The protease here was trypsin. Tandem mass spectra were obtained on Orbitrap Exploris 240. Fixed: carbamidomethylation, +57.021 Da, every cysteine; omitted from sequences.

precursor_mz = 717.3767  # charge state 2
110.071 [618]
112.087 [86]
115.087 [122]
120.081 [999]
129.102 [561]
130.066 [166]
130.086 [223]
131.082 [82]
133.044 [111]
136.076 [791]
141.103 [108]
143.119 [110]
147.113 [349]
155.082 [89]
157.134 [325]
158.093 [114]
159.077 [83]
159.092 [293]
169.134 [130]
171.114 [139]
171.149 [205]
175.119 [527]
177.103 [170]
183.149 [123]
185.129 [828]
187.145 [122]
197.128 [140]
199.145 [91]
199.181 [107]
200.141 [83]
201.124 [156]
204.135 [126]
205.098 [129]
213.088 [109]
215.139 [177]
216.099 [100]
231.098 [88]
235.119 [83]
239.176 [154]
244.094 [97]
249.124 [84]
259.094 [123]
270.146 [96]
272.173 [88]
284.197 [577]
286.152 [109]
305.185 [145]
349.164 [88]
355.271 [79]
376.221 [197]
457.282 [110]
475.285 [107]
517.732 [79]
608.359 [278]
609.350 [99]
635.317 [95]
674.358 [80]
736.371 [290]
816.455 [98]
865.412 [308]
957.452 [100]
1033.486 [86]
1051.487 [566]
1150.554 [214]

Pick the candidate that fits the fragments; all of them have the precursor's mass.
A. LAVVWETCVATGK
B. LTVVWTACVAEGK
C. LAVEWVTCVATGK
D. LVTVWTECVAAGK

LAVVWETCVATGK, listed as A. b and y ions with a match: 12 for A, 3 for B, 10 for C and 2 for D.

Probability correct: 0.99
Interpreted peaks:
ion	m/z
b2	185.129
b3	284.197
y9	1051.487
y1-H2O	129.102
y1	147.113
a2	157.134
y8	865.412
imm. W	159.092
y7	736.371
y1-NH3	130.086
y10	1150.554
y4	376.221
y3	305.185
y2	204.135
imm. C(cam)	133.044
y5-H2O	457.282
y5	475.285
y6	635.317
y9-H2O	1033.486
y9-NH3++	517.732